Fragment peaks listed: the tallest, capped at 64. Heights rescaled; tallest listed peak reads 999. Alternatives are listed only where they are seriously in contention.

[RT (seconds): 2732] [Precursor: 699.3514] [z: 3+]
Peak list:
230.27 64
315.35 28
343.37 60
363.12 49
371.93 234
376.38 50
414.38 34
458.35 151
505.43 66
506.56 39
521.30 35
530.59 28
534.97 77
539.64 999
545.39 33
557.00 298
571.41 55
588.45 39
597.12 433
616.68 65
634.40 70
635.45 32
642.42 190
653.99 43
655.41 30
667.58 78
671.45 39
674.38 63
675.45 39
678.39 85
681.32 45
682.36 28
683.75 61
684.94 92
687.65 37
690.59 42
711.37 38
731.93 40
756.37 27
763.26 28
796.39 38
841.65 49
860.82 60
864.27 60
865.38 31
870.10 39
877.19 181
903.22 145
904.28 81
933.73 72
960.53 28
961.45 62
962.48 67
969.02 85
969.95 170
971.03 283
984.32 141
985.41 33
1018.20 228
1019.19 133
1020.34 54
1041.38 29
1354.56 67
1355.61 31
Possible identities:
#1 (+229.16)-IAMENDDGRTEEEK(+229.16) picked at isotope +1 [90%]
PTMs: a TMT 6/10/11-plex tag on the N-terminus and a TMT 6/10/11-plex tag on K14
Calculated mass: 2094.0305 Da
Cleavages seen: 11 of 13
Observed mass: 2095.032 Da (M+1 peak)
Order not fixed by the main ion series: N5-D6, G8-R9
Peak identities: 343.37 is b1+; 376.38 is y1+; 414.38 is b2+; 505.43 is y2+; 539.64 is y7++; 545.39 is b3+; 597.12 is y8++; 634.40 is y3+; 635.45 is y3+ isotope; 674.38 is b4+; 711.37 is y10++; 763.26 is y4+; 864.27 is y5+; 865.38 is y5+ isotope; 877.19 is y13++; 903.22 is b6+; 904.28 is b6+ isotope; 1018.20 is b7+; 1019.19 is b7+ isotope

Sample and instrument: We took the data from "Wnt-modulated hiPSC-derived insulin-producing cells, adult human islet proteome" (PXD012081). Taxon: Homo sapiens. Recorded for this sample: run type: fraction series; material: hiPSC-derived pancreatic endocrine cells and adult pancreatic islets (mixed in TMT pool); extract: basic pH reversed-phase peptide fraction. The protease used was trypsin. MS instrument: Orbitrap Fusion | fragmentation: CID. MS2 resolution: low (0.5 m/z tolerance).